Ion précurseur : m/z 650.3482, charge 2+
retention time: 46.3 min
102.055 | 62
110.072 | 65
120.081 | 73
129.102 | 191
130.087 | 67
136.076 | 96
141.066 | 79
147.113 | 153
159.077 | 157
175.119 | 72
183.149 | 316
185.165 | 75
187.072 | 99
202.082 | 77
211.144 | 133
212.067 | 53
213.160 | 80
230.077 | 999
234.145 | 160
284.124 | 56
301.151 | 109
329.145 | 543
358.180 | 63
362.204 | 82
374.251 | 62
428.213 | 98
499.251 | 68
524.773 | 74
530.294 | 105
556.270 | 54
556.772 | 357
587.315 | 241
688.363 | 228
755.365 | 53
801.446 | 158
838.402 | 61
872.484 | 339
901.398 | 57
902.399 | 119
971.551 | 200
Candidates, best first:
  DNVVALTGPASQK (prob. 0.99)
Modifications: none; Elemental formula: C55H94N16O20; Intensity explained: 64%; Backbone bonds with an ion: 9 of 12; Measured neutral mass: 1298.682 Da; Order taken from the database: D1-N2, P9-A10, S11-Q12
Marked peaks: 230.077 is b_2+, 329.145 is b_3+, 872.484 is y_9+, 587.315 is y_6+, 688.363 is y_7+, 971.551 is y_10+, 129.102 is y_1-H2O+, 801.446 is y_8+, 159.077 is int(TG), 147.113 is y_1+, 301.151 is a_3+, 530.294 is y_5+, 428.213 is b_4+, 362.204 is y_3+, 141.066 is int(TG-H2O), 202.082 is a_2+, 499.251 is b_5+, 130.087 is y_1-NH3+, 212.067 is b_2-H2O+

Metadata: The sample comes from Ectocarpus siliculosus. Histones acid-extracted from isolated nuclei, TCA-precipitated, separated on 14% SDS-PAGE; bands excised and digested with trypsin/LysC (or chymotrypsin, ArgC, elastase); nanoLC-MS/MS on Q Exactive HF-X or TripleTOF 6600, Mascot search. Sample conditions: strain: Ec32; material: histones from isolated nuclei; extract: acid-extracted histones, SDS-PAGE gel band, protease digest. Protease for the digest: trypsin. These are HCD spectra acquired on Q Exactive HF-X.